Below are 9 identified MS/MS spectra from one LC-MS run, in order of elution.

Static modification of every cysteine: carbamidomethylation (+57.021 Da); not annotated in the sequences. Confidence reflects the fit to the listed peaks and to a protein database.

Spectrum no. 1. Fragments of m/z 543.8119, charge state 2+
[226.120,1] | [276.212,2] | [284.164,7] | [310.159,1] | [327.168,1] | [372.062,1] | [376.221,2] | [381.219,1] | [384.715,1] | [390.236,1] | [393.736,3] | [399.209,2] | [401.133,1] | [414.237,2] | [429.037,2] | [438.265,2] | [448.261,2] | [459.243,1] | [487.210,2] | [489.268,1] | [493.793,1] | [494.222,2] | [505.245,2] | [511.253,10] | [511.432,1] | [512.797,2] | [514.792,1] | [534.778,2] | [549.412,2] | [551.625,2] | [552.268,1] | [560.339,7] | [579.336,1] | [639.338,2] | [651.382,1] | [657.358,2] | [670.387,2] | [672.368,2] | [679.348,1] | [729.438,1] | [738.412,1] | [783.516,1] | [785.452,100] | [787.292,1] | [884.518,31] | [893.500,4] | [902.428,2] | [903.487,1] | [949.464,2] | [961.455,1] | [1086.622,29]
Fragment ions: y3+ = 390.24; y5+ = 560.34; y7+ = 785.45; y8+ = 884.52; y6-H2O+ = 670.39; y7-NH3++ = 384.72; b3-H2O+ = 284.16; b4-H2O+ = 381.22; parent+ = 1086.62; int(PQ) = 226.12; int(LGDK) = 414.24; int(PQLGD) = 511.25
Possible identities: {"TTVPQLGDKK": "probable"}
Formula: C47H83N13O16
Explained intensity: 75%
Backbone bonds with an ion: 4 of 9
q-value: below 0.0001
Residues the ladder does not order: P4-Q5, L6-G7, D8-K10

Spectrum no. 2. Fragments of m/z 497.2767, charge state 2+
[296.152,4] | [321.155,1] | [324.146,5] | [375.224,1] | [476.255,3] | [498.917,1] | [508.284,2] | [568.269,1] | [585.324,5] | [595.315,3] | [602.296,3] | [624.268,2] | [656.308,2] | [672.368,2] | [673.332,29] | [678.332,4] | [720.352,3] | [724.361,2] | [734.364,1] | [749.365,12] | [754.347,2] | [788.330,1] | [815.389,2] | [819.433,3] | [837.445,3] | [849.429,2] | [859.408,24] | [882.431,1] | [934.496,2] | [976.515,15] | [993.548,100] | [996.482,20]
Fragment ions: y4+ = 508.28; y5+ = 595.32; y6+ = 724.36; y7+ = 837.45; b5+ = 585.32; b6+ = 672.37; b7+ = 819.43; parent+ = 993.55
Possible identities: {"RLESVSFR": "probable"}
Formula: C43H72N14O13
Explained intensity: 46%
Backbone bonds with an ion: 7 of 7
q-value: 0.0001
Residues the ladder does not order: none

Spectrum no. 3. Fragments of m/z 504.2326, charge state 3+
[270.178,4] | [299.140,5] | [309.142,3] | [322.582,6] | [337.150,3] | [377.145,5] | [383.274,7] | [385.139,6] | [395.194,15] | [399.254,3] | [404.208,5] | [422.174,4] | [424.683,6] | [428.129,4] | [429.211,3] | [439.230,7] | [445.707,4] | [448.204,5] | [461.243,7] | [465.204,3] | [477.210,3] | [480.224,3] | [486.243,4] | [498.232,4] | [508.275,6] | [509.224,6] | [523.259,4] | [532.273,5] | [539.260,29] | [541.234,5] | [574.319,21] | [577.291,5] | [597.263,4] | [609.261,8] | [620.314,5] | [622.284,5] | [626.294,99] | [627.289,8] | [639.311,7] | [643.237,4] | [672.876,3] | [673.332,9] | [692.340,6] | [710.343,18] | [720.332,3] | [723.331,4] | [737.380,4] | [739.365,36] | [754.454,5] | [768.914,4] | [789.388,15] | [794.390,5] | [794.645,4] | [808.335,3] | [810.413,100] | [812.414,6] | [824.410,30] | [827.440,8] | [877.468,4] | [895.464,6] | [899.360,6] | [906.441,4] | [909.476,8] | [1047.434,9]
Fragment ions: y6+ = 639.31; y7+ = 710.34; y8++ = 404.21; b4+ = 541.23; y6-NH3+ = 622.28; y7-H2O+ = 692.34; y8-H2O+ = 789.39; y8-H2O++ = 395.19; parent-H2O+++ = 498.23
Possible identities: {"YFTEYPAGSGQYK": "probable"}
Formula: C71H95N15O22
Explained intensity: 12%
Backbone bonds with an ion: 4 of 12
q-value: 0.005
Residues the ladder does not order: Y1-E4, G8-K13

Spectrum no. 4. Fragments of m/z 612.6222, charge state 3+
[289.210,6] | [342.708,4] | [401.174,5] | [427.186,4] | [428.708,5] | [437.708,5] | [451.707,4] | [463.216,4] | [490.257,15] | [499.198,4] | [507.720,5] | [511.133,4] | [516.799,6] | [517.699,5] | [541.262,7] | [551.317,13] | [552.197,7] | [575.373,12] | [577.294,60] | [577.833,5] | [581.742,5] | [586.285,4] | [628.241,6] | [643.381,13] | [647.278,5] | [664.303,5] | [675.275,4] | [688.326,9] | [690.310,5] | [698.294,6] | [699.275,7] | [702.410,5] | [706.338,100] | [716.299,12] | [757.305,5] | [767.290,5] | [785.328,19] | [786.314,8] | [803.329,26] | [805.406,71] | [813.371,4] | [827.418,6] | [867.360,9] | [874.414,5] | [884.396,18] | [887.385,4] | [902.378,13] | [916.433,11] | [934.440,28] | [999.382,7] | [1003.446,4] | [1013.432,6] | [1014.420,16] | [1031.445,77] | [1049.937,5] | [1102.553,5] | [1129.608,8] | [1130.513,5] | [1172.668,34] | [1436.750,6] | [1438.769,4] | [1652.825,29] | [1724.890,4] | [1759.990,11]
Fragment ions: y4+ = 490.26; y5+ = 577.29; y6+ = 706.34; y7+ = 805.41; y8+ = 934.44; b6+ = 716.30; b7+ = 803.33; b8++ = 451.71; b9+ = 1031.45; b10+ = 1130.51; y6-H2O+ = 688.33; y8-H2O+ = 916.43; b4-NH3+ = 499.20; b5-NH3+ = 628.24; b6-H2O+ = 698.29; b6-NH3+ = 699.28; b7-H2O+ = 785.33; b7-NH3+ = 786.31; b8-H2O+ = 884.40; b9-H2O+ = 1013.43; b9-NH3+ = 1014.42; a9+ = 1003.45
Possible identities: {"QSYHEASVEVESSDIR": "probable"}
Formula: C76H118N22O31
Explained intensity: 62%
Backbone bonds with an ion: 7 of 15
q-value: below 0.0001
Residues the ladder does not order: Q1-A6, S13-R16

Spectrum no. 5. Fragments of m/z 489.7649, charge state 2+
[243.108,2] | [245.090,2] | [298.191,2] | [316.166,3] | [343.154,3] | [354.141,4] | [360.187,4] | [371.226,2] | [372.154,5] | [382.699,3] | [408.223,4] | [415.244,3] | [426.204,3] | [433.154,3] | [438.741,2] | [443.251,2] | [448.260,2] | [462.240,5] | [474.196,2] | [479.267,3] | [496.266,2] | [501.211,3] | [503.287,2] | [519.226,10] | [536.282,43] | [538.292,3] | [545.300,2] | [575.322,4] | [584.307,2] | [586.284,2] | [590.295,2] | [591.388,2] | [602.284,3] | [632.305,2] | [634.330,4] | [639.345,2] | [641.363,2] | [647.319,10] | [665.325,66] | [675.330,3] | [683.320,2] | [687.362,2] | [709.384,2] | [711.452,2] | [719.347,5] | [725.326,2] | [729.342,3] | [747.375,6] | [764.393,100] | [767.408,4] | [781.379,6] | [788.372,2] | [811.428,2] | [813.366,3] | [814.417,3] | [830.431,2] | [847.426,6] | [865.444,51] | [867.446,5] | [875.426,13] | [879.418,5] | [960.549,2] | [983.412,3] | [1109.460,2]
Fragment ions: y4+ = 479.27; y5+ = 536.28; y6+ = 665.33; y7+ = 764.39; y7++ = 382.70; y8+ = 865.44; b4+ = 443.25; y4-NH3+ = 462.24; y6-H2O+ = 647.32; y7-NH3+ = 747.38; y8-H2O+ = 847.43; b8-H2O+ = 814.42; int(GGQ) = 243.11; int(EGGQ) = 372.15
Possible identities: {"LTVEGGQFK": "secure"}
Formula: C44H71N11O14
Explained intensity: 66%
Backbone bonds with an ion: 5 of 8
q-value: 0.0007
Residues the ladder does not order: G6-K9

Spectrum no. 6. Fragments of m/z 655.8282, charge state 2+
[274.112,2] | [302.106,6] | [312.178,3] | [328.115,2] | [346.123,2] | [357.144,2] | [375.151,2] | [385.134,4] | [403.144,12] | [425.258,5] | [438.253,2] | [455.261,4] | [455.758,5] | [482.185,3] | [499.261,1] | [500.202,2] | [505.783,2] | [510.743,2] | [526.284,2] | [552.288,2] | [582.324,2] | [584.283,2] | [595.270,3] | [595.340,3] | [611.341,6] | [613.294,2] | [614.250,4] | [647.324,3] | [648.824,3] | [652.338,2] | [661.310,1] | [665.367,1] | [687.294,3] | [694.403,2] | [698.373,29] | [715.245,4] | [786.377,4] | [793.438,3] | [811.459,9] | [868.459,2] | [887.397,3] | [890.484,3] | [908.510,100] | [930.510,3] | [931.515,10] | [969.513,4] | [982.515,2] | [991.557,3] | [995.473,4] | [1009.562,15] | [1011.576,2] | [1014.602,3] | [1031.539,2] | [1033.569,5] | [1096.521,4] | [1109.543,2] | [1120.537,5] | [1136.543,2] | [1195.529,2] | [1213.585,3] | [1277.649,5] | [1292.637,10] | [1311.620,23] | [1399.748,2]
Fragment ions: y2+ = 312.18; y3+ = 425.26; y4+ = 611.34; y5+ = 698.37; y6+ = 811.46; y7+ = 908.51; y8+ = 1009.56; b4+ = 403.14; b5+ = 500.20; b6+ = 613.29; b10+ = 1136.54; y6-H2O+ = 793.44; y7-H2O+ = 890.48; y8-H2O+ = 991.56; b4-H2O+ = 385.13; b5-H2O+ = 482.19; b6-H2O+ = 595.27; a4+ = 375.15; parent-NH3++ = 647.32; int(DET-H2O) = 328.12; int(DET) = 346.12
Possible identities: {"GDETPISWLHR": "secure"}
Formula: C58H87N17O18
Explained intensity: 57%
Backbone bonds with an ion: 8 of 10
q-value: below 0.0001
Residues the ladder does not order: G1-E3

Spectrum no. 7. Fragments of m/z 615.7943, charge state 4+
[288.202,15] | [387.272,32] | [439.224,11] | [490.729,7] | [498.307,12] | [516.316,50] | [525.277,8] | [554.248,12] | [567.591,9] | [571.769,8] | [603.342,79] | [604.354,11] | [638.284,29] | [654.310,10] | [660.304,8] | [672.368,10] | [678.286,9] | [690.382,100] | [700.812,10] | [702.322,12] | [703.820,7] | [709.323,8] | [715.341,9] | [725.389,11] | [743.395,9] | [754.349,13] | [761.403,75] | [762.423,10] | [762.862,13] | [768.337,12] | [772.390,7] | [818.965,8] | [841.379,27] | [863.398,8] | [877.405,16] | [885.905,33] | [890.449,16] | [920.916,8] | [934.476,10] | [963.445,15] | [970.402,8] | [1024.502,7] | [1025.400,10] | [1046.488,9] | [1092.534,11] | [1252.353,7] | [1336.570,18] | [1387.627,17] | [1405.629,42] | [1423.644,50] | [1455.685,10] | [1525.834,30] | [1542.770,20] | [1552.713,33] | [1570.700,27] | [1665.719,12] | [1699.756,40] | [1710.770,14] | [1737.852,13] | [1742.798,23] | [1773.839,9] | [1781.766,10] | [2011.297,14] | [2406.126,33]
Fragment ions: y2+ = 288.20; y3+ = 387.27; y4+ = 516.32; y5+ = 603.34; y6+ = 690.38; y7+ = 761.40; y8+ = 890.45; b9++ = 490.73; b13+ = 1423.64; b14+ = 1570.70; b15+ = 1699.76; b16++ = 885.91; y4-H2O+ = 498.31; y6-H2O+ = 672.37; y7-H2O+ = 743.40; b12-NH3++ = 660.30; b13-H2O+ = 1405.63; b13-NH3++ = 703.82; b14-H2O+ = 1552.71; b15-H2O++ = 841.38; b17-NH3++ = 920.92
Possible identities: {"EGIDDAKHNLQDSFEASSEVLR": "probable"}
Formula: C103H162N30O40
Explained intensity: 55%
Backbone bonds with an ion: 9 of 21
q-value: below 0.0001
Residues the ladder does not order: E1-N9, L10-S13, L21-R22

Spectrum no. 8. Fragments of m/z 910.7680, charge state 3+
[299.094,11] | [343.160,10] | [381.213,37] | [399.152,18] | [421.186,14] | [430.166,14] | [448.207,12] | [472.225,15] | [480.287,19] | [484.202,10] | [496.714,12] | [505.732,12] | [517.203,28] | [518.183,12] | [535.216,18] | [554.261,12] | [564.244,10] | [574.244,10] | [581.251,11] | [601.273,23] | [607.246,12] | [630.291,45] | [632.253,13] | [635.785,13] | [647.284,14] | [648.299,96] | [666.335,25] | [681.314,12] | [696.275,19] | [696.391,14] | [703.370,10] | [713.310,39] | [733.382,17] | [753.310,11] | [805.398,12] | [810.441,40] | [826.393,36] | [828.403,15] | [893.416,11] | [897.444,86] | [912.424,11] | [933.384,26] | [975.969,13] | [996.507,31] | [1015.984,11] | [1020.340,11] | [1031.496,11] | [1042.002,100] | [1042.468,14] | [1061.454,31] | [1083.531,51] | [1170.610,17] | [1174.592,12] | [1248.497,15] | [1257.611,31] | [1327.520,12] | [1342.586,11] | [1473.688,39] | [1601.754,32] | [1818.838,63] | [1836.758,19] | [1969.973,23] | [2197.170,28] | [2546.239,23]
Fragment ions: y3+ = 381.21; y4+ = 480.29; y8+ = 897.44; y9+ = 996.51; y10+ = 1083.53; y12+ = 1257.61; y20++ = 1042.00; b5+ = 535.22; b6+ = 648.30; b14+ = 1473.69; y14-H2O++ = 733.38; b5-H2O+ = 517.20; b5-NH3+ = 518.18; b6-H2O+ = 630.29; b13-H2O+ = 1342.59; int(PADD) = 399.15
Possible identities: {"DAFSNLPADDNSLISSSVSGSWVFSK": "probable"}
Formula: C120H180N30O43
Explained intensity: 43%
Backbone bonds with an ion: 8 of 25
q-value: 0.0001
Residues the ladder does not order: D1-N5, P7-I14, S19-W22, F24-K26

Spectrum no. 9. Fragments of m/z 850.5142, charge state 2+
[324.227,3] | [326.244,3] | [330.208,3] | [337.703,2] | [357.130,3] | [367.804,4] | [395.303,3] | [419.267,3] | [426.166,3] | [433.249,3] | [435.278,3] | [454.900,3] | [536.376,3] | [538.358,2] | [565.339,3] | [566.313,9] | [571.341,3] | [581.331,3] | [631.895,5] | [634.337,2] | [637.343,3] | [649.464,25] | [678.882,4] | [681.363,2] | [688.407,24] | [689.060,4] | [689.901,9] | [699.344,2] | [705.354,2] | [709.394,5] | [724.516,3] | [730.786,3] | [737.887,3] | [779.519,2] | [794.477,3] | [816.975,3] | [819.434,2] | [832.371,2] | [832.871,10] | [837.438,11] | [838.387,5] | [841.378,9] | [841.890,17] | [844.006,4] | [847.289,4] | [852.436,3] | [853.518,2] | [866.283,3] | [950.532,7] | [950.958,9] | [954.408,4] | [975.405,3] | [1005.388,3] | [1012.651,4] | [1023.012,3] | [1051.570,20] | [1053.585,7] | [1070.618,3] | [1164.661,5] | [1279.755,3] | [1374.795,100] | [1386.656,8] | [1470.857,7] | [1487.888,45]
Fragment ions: y5+ = 581.33; y6+ = 709.39; y7+ = 837.44; y8+ = 950.53; y9+ = 1051.57; y10+ = 1164.66; y12+ = 1374.80; y13+ = 1487.89; b3+ = 326.24; b5+ = 536.38; b6+ = 649.46; y3-NH3+ = 330.21; y7-H2O+ = 819.43; y13-NH3+ = 1470.86; int(LPL) = 324.23; int(PLLTI) = 538.36
Possible identities: {"IVLPLLTIQQYALSK": "probable"}
Formula: C81H138N18O21
Explained intensity: 52%
Backbone bonds with an ion: 8 of 14
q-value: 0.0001
Residues the ladder does not order: I1-V2, P4-L5, Y11-K15

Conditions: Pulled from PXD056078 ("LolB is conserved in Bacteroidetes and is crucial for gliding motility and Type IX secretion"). Sample organism: Flavobacterium johnsoniae. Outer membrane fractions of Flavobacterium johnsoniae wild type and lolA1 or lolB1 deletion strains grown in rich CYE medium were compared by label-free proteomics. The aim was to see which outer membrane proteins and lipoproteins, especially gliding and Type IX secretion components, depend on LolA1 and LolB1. The digestion used trypsin. Instrument = timsTOF Pro.